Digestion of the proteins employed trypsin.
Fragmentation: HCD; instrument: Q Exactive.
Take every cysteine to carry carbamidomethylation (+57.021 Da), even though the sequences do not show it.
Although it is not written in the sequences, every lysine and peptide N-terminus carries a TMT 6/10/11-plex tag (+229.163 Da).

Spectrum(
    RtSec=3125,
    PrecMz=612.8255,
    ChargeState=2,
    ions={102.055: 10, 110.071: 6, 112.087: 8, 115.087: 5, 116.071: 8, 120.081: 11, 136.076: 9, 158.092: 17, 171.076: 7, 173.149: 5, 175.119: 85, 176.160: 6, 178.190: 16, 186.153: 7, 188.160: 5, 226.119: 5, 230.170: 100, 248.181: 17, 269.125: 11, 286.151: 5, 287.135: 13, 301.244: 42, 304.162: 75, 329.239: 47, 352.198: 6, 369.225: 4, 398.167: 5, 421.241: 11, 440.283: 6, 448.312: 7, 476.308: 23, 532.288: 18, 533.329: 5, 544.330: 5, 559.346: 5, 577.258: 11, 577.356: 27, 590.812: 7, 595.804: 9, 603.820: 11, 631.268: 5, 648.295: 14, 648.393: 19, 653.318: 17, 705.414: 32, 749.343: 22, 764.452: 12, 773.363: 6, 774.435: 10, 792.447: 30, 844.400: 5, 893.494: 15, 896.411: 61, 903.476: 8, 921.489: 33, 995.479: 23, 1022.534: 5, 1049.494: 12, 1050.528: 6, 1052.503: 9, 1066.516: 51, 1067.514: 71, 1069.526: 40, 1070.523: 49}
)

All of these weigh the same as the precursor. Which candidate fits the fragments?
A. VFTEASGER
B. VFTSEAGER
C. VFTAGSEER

C.

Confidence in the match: very strong
Annotation: 175.119 -> y_1, 304.162 -> y_2, 577.258 -> y_5, 648.295 -> y_6, 749.343 -> y_7, 896.411 -> y_8, 329.239 -> b_1, 476.308 -> b_2, 577.356 -> b_3, 648.393 -> b_4, 705.414 -> b_5, 792.447 -> b_6, 921.489 -> b_7, 1050.528 -> b_8, 158.092 -> y_1-NH3, 286.151 -> y_2-H2O, 287.135 -> y_2-NH3, 631.268 -> y_6-NH3, 559.346 -> b_3-H2O, 774.435 -> b_6-H2O, 903.476 -> b_7-H2O, 301.244 -> a_1, 448.312 -> a_2, 764.452 -> a_6, 893.494 -> a_7, 1022.534 -> a_8, 603.820 -> p-H2O++, 102.055 -> imm. E, 112.087 -> imm. R-NH3, 120.081 -> imm. F, 230.170 -> tag ion